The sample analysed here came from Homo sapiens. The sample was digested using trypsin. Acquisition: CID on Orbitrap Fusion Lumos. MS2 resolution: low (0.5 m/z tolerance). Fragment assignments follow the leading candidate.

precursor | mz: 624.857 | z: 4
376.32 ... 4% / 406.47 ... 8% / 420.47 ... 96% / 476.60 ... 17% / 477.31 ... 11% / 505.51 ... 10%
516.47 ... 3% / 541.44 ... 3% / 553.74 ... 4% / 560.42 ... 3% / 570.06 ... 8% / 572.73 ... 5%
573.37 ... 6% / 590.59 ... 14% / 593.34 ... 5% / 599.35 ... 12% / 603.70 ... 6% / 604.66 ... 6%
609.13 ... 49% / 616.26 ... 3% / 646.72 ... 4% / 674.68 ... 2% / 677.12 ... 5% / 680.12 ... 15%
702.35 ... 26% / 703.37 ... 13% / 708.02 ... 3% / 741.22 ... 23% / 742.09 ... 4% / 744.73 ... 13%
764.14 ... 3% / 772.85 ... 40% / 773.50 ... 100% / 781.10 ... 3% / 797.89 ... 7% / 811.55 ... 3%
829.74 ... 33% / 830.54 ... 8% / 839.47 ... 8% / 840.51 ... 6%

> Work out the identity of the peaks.
y1+ +K[+229.1629]	376.32
y3+ +LA	560.42
y10++	680.12
y11++ +E	744.73
y12++ +G	772.85
y13++ +I	829.74
y14+++ +H	599.35
b3+ +[+229.1629]-VFP	573.37
b4+ +E	702.35
b5+ +H	839.47
b5++	420.47
b7++ +IG	505.51
b4+ M+1	703.37
b5+ M+1	840.51

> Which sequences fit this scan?
[+229.1629]-VFPEHIGEDVLRPAM[+15.9949]LAK[+229.1629], 99%

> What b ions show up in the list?
b3, b4, b5 and b7.

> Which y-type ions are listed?
y1, y3, y10, y11, y12, y13 and y14.

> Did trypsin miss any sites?
No site was missed.